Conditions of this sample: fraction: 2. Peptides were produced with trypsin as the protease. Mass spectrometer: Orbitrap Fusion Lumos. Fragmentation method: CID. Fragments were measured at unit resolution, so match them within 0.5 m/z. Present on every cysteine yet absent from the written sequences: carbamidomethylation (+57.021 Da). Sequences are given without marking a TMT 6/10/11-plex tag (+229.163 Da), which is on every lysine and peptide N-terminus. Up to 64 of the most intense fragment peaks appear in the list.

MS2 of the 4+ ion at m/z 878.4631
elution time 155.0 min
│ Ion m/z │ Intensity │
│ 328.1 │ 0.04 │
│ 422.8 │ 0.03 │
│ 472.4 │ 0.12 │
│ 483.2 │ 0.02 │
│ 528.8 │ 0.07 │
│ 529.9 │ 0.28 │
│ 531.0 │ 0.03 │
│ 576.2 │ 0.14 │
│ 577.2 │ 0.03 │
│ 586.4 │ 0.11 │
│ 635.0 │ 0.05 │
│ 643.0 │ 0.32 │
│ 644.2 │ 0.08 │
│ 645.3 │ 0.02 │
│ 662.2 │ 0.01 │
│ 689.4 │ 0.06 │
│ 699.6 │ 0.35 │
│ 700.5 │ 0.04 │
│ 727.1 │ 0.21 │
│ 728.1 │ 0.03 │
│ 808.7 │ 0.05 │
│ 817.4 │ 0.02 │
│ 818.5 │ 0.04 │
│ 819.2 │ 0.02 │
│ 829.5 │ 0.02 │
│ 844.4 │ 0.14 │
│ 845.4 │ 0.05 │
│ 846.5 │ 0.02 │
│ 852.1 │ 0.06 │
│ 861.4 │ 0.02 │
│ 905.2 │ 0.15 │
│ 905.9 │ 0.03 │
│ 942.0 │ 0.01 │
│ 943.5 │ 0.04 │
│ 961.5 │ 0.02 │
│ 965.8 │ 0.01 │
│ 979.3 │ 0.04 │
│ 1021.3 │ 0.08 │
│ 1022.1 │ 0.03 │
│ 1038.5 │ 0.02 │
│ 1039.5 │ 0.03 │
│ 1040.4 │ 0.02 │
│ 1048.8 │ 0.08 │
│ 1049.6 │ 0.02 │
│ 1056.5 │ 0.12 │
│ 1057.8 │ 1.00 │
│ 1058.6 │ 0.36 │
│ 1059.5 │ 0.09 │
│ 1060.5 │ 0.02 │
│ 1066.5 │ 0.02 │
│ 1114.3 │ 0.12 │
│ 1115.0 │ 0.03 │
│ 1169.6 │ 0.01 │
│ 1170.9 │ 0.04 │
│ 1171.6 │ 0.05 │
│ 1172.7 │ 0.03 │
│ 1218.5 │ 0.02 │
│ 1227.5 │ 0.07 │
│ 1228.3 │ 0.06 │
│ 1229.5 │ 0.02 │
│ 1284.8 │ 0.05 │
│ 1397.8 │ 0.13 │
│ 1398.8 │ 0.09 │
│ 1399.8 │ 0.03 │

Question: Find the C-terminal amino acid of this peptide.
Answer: Arginine, symbol R.

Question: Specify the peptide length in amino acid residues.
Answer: 31 residues.

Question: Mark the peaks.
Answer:
b7++ or y9-H2O++	472.4
y10++	529.9
y5	576.2
y5 13C	577.2
y11++ or b9++	586.4
y12++	635.0
b10++	643.0
y6	689.4
b11++	699.6
y14++	727.1
y15++	808.7
y7	817.4
b6	844.4
b6 13C	845.4
y16++	852.1
b15++	905.2
b7	943.5
y9	961.5
b17-H2O++	1021.3
b8-NH3	1039.5
b8-NH3 13C	1040.4
y20-H2O++	1048.8
b8	1056.5
y20++	1057.8
y21++	1114.3
b11	1397.8
b11 13C	1398.8

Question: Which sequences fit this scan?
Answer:
1. GQLCGVVLDLIPSNLSYPSPIPGSQLPSGCR (prob. 99%)